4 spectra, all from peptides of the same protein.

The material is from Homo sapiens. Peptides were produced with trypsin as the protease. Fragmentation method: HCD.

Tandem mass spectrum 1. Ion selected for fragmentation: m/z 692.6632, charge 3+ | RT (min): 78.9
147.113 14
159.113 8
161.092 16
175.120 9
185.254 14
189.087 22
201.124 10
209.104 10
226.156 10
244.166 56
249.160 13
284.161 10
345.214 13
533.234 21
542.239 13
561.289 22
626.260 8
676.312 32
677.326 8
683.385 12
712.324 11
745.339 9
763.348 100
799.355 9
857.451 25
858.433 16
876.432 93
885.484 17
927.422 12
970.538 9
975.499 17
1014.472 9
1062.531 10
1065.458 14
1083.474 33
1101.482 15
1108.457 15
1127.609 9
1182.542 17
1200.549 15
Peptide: TSISGHESQSSVLSDSETPK
Certainty: 99%
Assigned peaks: {"147.113": "y1", "161.092": "a2", "189.087": "b2", "201.124": "SI internal", "226.156": "y2-H2O", "244.166": "y2", "284.161": "b3-H2O", "345.214": "y3", "542.239": "b11-H2O^2", "561.289": "y5", "676.312": "y6", "712.324": "b7", "745.339": "y7-H2O", "763.348": "y7", "799.355": "b8", "876.432": "y8", "927.422": "b9", "975.499": "y9", "1062.531": "y10", "1083.474": "b11-H2O", "1101.482": "b11", "1182.542": "b12-H2O", "1200.549": "b12"}

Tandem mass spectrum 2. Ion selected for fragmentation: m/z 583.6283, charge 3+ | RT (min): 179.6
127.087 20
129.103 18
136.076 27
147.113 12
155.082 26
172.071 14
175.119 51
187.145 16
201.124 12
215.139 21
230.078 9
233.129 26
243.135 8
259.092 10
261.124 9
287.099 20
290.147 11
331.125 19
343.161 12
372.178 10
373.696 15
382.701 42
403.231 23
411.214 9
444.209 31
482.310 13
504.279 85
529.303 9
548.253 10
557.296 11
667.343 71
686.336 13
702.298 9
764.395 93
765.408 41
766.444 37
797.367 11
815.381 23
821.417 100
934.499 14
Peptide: LTNDIEELGPYTLDR
Certainty: 99%
Assigned peaks: {"127.087": "GP-CO internal", "136.076": "Y immonium", "155.082": "GP internal", "175.119": "y1", "187.145": "a2", "215.139": "b2", "230.078": "ND internal", "233.129": "PY-CO internal", "243.135": "IE internal", "259.092": "EE internal", "261.124": "PY internal", "290.147": "y2", "331.125": "TND internal", "343.161": "NDI internal", "372.178": "IEE internal", "373.696": "y6-H2O^2", "382.701": "y6^2", "403.231": "y3", "411.214": "y7^2", "444.209": "b4", "504.279": "y4", "529.303": "a5", "557.296": "b5", "667.343": "y5", "686.336": "b6", "764.395": "y6", "797.367": "b7-H2O", "815.381": "b7", "821.417": "y7", "934.499": "y8"}

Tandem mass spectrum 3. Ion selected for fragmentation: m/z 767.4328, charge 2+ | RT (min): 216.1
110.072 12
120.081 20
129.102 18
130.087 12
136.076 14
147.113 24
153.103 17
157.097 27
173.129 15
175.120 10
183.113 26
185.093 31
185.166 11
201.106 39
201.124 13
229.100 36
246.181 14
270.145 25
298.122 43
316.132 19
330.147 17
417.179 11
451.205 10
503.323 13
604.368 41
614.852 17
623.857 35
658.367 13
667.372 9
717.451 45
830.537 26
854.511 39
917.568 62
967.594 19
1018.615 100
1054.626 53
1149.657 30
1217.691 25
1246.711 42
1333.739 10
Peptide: LSSPMTSLLTSGLVK
Certainty: 99%
Assigned peaks: {"129.102": "y1-H2O", "130.087": "y1-NH3", "147.113": "y1", "157.097": "SP-CO internal", "173.129": "a2", "183.113": "b2-H2O", "185.093": "SP internal", "201.106": "PM-CO internal", "201.124": "b2", "229.100": "PM internal", "246.181": "y2", "270.145": "b3-H2O", "298.122": "SPM-H2O internal", "316.132": "SPM internal", "330.147": "PMT internal", "417.179": "SPMT internal", "503.323": "y5", "604.368": "y6", "614.852": "y12-H2O^2", "623.857": "y12^2", "658.367": "y13-H2O^2", "667.372": "y13^2", "717.451": "y7", "830.537": "y8", "917.568": "y9", "1018.615": "y10", "1149.657": "y11", "1246.711": "y12", "1333.739": "y13"}

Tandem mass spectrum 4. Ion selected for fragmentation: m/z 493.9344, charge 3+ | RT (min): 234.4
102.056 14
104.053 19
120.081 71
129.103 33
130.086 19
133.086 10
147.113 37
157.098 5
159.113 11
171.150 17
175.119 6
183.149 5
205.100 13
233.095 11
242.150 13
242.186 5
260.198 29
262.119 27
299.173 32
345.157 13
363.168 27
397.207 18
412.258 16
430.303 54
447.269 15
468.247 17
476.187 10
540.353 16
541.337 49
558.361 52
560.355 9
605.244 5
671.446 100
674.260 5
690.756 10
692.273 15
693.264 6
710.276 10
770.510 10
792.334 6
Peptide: FNTMESVLQGLLK
Certainty: 99%
Assigned peaks: {"102.056": "E immonium", "104.053": "M immonium", "120.081": "F immonium", "129.103": "y1-H2O", "130.086": "y1-NH3", "147.113": "y1", "205.100": "TM-CO internal", "233.095": "TM internal", "242.150": "LQ internal", "242.186": "y2-H2O", "260.198": "y2", "262.119": "b2", "299.173": "LQG internal", "345.157": "b3-H2O", "363.168": "b3", "412.258": "LQGL internal", "430.303": "y4", "541.337": "y5-NH3", "558.361": "y5", "605.244": "b5-H2O", "671.446": "y6", "692.273": "b6-H2O", "693.264": "b6-NH3", "710.276": "b6", "770.510": "y7"}

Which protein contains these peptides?
Mucin-16 (MUC16, Q8WXI7).